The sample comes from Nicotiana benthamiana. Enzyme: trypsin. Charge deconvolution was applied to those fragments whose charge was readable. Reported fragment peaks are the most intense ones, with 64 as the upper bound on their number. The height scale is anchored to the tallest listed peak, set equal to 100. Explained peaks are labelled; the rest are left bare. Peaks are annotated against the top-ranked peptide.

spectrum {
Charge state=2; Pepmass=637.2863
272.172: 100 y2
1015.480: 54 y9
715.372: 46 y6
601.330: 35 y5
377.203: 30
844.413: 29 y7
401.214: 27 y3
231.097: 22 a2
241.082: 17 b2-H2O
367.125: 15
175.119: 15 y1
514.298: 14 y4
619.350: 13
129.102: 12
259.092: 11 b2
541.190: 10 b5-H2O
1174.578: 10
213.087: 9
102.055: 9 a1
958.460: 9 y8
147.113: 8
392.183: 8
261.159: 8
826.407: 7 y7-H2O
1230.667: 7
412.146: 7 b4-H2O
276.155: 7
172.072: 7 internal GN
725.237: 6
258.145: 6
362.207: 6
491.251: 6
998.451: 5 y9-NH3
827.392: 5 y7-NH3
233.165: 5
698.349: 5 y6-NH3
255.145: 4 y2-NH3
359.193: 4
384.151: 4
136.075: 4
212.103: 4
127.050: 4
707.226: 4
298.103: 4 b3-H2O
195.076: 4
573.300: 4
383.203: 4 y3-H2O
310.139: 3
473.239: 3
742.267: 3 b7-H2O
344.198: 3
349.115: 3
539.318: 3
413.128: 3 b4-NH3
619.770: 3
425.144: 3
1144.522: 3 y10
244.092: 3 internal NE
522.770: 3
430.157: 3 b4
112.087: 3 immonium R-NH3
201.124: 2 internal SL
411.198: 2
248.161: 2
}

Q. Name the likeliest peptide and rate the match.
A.
  EEGNENSLEPR (0.99)

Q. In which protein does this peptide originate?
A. Histone-lysine N-methyltransferase 2D-like (LOC104239556, A0A1U7XSC3, Nicotiana sylvestris), residues 757 to 767; the same sequence is also encoded elsewhere (other genes: 1).

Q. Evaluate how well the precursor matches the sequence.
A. Compared with the calculated m/z (637.2864), the error amounts to -0.1 ppm.